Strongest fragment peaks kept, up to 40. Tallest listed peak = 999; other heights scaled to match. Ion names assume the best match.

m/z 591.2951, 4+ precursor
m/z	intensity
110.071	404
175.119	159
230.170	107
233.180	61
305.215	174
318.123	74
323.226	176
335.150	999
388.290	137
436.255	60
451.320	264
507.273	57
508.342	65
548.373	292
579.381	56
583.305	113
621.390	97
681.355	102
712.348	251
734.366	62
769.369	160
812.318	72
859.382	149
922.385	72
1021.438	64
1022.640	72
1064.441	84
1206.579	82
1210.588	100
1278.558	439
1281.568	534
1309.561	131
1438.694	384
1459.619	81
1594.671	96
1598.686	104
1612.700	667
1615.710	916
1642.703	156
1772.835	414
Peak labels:
* 110.071 = imm(H)
* 548.373 = y2
* 451.320 = y1
* 305.215 = tag ion
* 769.369 = b4
* 507.273 = b2
Sequence: [+304.2071]-SDFDPGQDTYQHPPK[+304.2071] plus a sodium ion in place of a proton (+21.982 Da), site not determined
Reliability: low
Other candidates: n/a
Neutral mass: 2361.151 Da

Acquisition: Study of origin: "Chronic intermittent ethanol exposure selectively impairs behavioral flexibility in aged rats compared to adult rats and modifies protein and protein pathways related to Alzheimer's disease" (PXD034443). The origin of the sample is Rattus norvegicus. Recorded for this sample: material: hippocampus; time: aged (70 weeks old at start); tmt mix: ethanol gavage and water gavage rats; fraction: 16. Cleaved with trypsin. The data come from Q Exactive HF.